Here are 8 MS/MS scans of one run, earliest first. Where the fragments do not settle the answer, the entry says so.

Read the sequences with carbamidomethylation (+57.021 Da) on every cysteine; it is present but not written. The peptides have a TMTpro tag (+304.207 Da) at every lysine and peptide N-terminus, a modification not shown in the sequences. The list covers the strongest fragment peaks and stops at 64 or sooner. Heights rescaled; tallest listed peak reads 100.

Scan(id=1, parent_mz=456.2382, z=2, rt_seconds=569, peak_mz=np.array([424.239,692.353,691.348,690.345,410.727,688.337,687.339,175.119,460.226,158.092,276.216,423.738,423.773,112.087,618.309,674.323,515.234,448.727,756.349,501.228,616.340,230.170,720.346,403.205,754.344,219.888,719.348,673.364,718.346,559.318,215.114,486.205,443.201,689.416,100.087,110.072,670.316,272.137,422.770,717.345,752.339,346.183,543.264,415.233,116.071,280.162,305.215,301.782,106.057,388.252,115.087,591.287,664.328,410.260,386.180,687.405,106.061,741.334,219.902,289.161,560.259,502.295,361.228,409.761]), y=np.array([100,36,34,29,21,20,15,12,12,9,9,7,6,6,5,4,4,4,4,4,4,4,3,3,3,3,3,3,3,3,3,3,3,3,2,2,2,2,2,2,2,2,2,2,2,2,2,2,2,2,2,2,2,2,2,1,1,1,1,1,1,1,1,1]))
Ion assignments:
| m/z | ion |
|---|---|
| 175.119 | y1 |
| 289.161 | y3 |
| 346.183 | y4 |
| 403.205 | y5 |
| 460.226 | y6 |
| 158.092 | y1-NH3 |
| 215.114 | y2-NH3 |
| 272.137 | y3-NH3 |
| 386.180 | y5-NH3 |
| 443.201 | y6-NH3 |
| 502.295 | b3-CH4SO |
| 559.318 | b4-CH4SO |
| 616.340 | b5-CH4SO |
| 673.364 | b6-CH4SO |
| 719.348 | b6-H2O |
| 424.239 | precursor-CH4SO^2 |
| 112.087 | immonium R-NH3 |
| 305.215 | whole tag |
Candidates:
- M(ox)GGGGGR (prob. 90%)
Modifications: oxidation on M1; Calculated mass: 910.4615 Da

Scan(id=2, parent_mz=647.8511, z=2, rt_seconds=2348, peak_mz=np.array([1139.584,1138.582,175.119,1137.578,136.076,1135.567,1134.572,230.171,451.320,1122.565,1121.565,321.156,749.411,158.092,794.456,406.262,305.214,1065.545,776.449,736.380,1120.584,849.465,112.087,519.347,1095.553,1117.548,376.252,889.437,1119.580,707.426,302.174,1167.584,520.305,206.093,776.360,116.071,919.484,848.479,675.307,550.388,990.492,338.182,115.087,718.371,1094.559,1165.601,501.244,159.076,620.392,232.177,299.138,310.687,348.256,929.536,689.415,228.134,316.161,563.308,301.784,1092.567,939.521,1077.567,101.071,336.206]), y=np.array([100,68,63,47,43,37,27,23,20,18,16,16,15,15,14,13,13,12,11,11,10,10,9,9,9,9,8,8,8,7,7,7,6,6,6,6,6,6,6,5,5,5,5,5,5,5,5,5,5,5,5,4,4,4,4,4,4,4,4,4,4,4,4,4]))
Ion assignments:
| m/z | ion |
|---|---|
| 175.119 | y1 |
| 338.182 | y2 |
| 501.244 | y3 |
| 675.307 | y5 |
| 776.360 | y6 |
| 889.437 | y7 |
| 406.262 | b1 |
| 519.347 | b2 |
| 620.392 | b3 |
| 707.426 | b4 |
| 794.456 | b5 |
| 1120.584 | b7 |
| 158.092 | y1-NH3 |
| 321.156 | y2-NH3 |
| 689.415 | b4-H2O |
| 776.449 | b5-H2O |
| 939.521 | b6-H2O |
| 112.087 | immonium R-NH3 |
| 136.076 | immonium Y |
| 305.214 | whole tag |
Candidates:
- TITSSYYR (prob. 80%)
- TLTSSYYR (prob. 20%)
The I/L forms fit the peaks equally well.

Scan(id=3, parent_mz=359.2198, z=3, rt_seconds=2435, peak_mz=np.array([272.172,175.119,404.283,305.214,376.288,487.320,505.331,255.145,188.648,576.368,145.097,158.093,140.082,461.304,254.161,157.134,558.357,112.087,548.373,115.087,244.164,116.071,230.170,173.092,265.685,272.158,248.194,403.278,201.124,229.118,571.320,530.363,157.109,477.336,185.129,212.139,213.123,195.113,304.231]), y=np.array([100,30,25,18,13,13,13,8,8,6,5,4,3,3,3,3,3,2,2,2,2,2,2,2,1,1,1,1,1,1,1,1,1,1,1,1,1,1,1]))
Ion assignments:
| m/z | ion |
|---|---|
| 175.119 | y1 |
| 272.172 | y2 |
| 571.320 | y5 |
| 404.283 | b1 |
| 505.331 | b2 |
| 576.368 | b3 |
| 157.109 | y1-H2O |
| 158.093 | y1-NH3 |
| 254.161 | y2-H2O |
| 255.145 | y2-NH3 |
| 487.320 | b2-H2O |
| 558.357 | b3-H2O |
| 376.288 | a1 |
| 477.336 | a2 |
| 548.373 | a3 |
| 145.097 | int(TA-CO) |
| 157.134 | int(AL-CO) |
| 173.092 | int(TA) |
| 185.129 | int(AL) |
| 201.124 | int(LD-CO) |
| 229.118 | int(LD) |
| 112.087 | immonium R-NH3 |
| 305.214 | whole tag |
Candidates:
- VTALDPR (prob. 99%)
Modifications: only the fixed ones; Calculated mass: 1074.6358 Da

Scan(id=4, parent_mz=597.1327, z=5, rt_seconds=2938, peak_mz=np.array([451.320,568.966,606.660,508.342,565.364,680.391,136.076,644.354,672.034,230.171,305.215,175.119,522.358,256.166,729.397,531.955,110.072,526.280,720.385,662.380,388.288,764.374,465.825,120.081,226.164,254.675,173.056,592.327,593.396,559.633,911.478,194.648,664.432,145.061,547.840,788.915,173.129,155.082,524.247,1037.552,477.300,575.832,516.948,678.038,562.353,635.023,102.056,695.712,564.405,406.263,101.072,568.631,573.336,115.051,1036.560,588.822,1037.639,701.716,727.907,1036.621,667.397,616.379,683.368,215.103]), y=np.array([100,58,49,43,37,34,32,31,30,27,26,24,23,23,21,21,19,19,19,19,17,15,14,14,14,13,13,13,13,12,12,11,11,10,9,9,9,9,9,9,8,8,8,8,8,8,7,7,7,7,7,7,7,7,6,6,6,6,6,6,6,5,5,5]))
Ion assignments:
| m/z | ion |
|---|---|
| 451.320 | y1 |
| 226.164 | y1^2 |
| 508.342 | y2 |
| 254.675 | y2^2 |
| 565.364 | y3 |
| 406.263 | b1 |
| 477.300 | b2 |
| 592.327 | b3 |
| 764.374 | b5 |
| 720.385 | b9^2 |
| 788.915 | b10^2 |
| 526.280 | b10^3 |
| 568.966 | b11^3 |
| 606.660 | b12^3 |
| 644.354 | b13^3 |
| 678.038 | b14^3 |
| 701.716 | b15^3 |
| 662.380 | y4-NH3 |
| 115.051 | int(GG) |
| 145.061 | int(DG-CO) |
| 173.056 | int(DG) |
| 101.072 | immonium Q |
| 102.056 | immonium E |
| 110.072 | immonium H |
| 305.215 | whole tag |
Candidates:
- TADGDEGGKHQLITATVNGGK (prob. 99%)
Modifications: only the fixed ones; Calculated mass: 2980.6399 Da

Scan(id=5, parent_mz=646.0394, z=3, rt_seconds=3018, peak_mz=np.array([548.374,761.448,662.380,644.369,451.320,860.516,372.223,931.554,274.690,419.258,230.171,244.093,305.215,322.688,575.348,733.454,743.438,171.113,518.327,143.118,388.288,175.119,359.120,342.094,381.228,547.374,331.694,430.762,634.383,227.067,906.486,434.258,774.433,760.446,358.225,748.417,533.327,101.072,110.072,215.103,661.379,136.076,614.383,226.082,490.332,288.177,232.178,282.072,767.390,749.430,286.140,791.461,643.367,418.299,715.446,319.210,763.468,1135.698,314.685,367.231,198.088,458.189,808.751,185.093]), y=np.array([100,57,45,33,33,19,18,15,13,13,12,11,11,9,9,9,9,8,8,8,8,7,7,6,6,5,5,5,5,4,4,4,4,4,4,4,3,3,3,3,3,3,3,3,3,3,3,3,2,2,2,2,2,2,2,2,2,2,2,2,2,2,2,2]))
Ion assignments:
| m/z | ion |
|---|---|
| 451.320 | y1 |
| 548.374 | y2 |
| 274.690 | y2^2 |
| 791.461 | y4 |
| 906.486 | y5 |
| 419.258 | b1 |
| 518.327 | b2 |
| 575.348 | b3 |
| 662.380 | b4 |
| 761.448 | b5 |
| 860.516 | b6 |
| 931.554 | b7 |
| 774.433 | y4-NH3 |
| 644.369 | b4-H2O |
| 743.438 | b5-H2O |
| 490.332 | a2 |
| 634.383 | a4 |
| 733.454 | a5 |
| 143.118 | int(VA-CO) |
| 171.113 | int(VA) |
| 215.103 | int(VD) |
| 244.093 | int(DQ) |
| 286.140 | int(AVD) |
| 359.120 | int(DQD) |
| 458.189 | int(VDQD) |
| 101.072 | immonium Q |
| 305.215 | whole tag |
Candidates:
- NVGSVVAVDQDPK (prob. 99%)
Modifications: only the fixed ones; Calculated mass: 1935.0922 Da

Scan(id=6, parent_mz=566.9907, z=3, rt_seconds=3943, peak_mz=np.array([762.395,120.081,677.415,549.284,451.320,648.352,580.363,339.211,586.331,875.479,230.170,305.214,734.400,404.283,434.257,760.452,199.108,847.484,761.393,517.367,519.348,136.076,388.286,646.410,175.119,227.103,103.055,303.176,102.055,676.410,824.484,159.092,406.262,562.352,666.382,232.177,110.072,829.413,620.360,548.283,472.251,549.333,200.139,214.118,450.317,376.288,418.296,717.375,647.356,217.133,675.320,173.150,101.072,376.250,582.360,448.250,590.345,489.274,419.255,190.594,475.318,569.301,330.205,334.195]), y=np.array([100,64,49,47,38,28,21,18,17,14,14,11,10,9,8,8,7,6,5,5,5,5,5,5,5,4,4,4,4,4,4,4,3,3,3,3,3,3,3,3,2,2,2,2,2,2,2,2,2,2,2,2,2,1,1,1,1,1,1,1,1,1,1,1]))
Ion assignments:
| m/z | ion |
|---|---|
| 451.320 | y1 |
| 580.363 | y2 |
| 677.415 | y3 |
| 339.211 | y3^2 |
| 824.484 | y4 |
| 434.257 | b1 |
| 549.284 | b2 |
| 648.352 | b3 |
| 762.395 | b4 |
| 875.479 | b5 |
| 562.352 | y2-H2O |
| 330.205 | y3-H2O^2 |
| 406.262 | a1 |
| 620.360 | a3 |
| 734.400 | a4 |
| 847.484 | a5 |
| 199.108 | int(PE-CO) |
| 214.118 | int(VN) |
| 227.103 | int(PE) |
| 102.055 | immonium E |
| 120.081 | immonium F |
| 305.214 | whole tag |
Candidates:
- EDVNIFPEK (prob. 99%)
Modifications: only the fixed ones; Calculated mass: 1697.9485 Da
Likely co-fragmented peptide: VLENLGADPSNIR (3+), giving y1 175.119, b2 517.367, y5 586.331, b3 646.410, b4 760.452, y8 829.413

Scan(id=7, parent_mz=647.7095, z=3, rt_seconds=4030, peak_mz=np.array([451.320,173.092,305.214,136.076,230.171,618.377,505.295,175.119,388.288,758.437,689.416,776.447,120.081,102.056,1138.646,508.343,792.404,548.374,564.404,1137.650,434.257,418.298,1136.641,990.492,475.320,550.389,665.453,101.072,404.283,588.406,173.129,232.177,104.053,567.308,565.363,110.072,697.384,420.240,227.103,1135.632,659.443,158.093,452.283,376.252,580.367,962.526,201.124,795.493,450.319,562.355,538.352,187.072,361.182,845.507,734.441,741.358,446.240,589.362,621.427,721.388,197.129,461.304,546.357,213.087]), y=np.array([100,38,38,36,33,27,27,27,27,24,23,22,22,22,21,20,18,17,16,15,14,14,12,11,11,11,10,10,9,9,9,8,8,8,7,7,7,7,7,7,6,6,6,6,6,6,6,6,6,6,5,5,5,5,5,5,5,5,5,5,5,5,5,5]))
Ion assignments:
| m/z | ion |
|---|---|
| 451.320 | y1 |
| 550.389 | y2 |
| 795.493 | y5 |
| 420.240 | b1 |
| 792.404 | b5 |
| 962.526 | b7 |
| 102.056 | immonium E |
| 305.214 | whole tag |
Candidates:
- DVSGEVAAIGTSVK (prob. 90%)
- GILAADESTGTIGK (prob. 5%)
The evidence is split between these peptides.
Modifications: only the fixed ones; Calculated mass: 1940.1076 Da
Likely co-fragmented peptide: EALASLESQKEETIK (4+), giving b2 505.295, y2 564.404, b3 618.377, y3 665.453, b4 689.416, b5 776.447

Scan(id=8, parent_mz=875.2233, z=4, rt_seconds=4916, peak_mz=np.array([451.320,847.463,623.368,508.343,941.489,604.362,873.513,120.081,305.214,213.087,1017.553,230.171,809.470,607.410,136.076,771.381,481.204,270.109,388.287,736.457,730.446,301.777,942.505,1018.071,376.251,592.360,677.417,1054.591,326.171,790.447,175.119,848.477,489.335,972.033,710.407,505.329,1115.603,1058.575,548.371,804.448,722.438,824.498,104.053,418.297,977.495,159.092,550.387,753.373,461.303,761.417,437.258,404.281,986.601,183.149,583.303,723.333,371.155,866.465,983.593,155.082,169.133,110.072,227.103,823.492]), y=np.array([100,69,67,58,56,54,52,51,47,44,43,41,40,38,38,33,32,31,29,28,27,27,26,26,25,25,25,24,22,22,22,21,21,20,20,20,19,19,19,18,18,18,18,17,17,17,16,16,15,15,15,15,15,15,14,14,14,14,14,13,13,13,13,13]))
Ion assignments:
| m/z | ion |
|---|---|
| 451.320 | y1 |
| 508.343 | y2 |
| 623.368 | y3 |
| 722.438 | y4 |
| 809.470 | y5 |
| 583.303 | b2 |
| 771.381 | b4 |
| 941.489 | b6 |
| 1017.553 | b13^2 |
| 753.373 | b4-H2O |
| 866.465 | b5-H2O |
| 371.155 | int(PSGE) |
| 120.081 | immonium F |
| 136.076 | immonium Y |
| 305.214 | whole tag |
Candidates:
- YDSTLGIFDADVKPSGETAISVDGK (prob. 90%)
Modifications: only the fixed ones; Calculated mass: 3496.8759 Da

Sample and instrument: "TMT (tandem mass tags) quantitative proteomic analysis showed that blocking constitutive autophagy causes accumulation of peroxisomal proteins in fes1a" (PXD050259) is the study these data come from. Organism(s): Arabidopsis thaliana. Conditions of this sample: material: seedlings; medium: MS solid medium. The digest was prepared with trypsin. Setup: Q Exactive HF, HCD.